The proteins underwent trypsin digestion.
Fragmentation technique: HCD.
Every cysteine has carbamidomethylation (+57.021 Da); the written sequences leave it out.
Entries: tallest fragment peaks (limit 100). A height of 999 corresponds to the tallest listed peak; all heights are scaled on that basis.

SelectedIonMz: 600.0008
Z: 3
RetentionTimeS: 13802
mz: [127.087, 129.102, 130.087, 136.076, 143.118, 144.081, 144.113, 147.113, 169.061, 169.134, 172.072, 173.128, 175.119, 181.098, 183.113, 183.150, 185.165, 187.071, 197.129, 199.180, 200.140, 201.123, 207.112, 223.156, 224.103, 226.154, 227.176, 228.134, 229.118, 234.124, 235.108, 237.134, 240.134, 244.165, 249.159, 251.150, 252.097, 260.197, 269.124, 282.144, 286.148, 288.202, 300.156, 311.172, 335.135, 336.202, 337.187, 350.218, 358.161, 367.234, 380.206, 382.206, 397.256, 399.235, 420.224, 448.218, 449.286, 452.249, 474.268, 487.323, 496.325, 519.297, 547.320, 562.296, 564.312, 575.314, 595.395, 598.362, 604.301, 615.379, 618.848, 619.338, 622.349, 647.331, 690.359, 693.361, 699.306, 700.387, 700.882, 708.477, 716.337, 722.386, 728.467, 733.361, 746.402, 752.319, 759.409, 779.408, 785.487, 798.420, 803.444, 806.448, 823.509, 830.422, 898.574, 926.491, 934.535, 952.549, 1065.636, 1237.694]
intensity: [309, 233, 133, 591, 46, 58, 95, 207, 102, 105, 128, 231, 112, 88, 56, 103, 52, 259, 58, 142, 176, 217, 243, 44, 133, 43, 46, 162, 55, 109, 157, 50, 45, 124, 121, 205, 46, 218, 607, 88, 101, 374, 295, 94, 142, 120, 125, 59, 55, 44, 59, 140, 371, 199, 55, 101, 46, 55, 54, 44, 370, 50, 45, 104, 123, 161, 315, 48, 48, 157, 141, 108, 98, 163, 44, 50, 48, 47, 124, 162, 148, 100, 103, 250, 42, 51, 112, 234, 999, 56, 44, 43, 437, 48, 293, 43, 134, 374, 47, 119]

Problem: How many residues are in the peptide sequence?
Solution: 15 residues.

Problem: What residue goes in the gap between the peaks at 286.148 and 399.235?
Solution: Spacing 113.087 -> leucine or isoleucine (L/I), residue mass 113.084.

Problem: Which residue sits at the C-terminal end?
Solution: That is lysine (K).

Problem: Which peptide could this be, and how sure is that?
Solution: (carb)-KNIYGNIEDLVVHIK
Probability correct: 99%

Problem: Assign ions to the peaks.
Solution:
m/z 147.113: y1+
m/z 260.197: y2+
m/z 397.256: y3+
m/z 496.325: y4+
m/z 595.395: y5+
m/z 708.477: y6+
m/z 823.509: y7+
m/z 952.549: y8+
m/z 1065.636: y9+
m/z 618.848: y11++
m/z 700.387: y12++
m/z 286.148: b2+
m/z 399.235: b3+
m/z 562.296: b4+
m/z 733.361: b6+
m/z 129.102: y1-H2O+
m/z 130.087: y1-NH3+
m/z 934.535: y8-H2O+
m/z 269.124: b2-NH3+
m/z 382.206: b3-NH3+
m/z 716.337: b6-NH3+
m/z 144.113: a1+
m/z 335.135: YGN internal
m/z 336.202: VVH internal
m/z 350.218: VHI internal
m/z 358.161: IED internal
m/z 448.218: NIYG internal
m/z 449.286: LVVH internal
m/z 136.076: immonium Y

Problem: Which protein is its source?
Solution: Alkyldihydroxyacetonephosphate synthase, peroxisomal (AGPS, O00116), residues 323 to 337.

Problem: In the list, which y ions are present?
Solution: y1, y2, y3, y4, y5, y6, y7, y8, y9, y11 and y12.

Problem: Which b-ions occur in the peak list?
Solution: b2, b3, b4 and b6.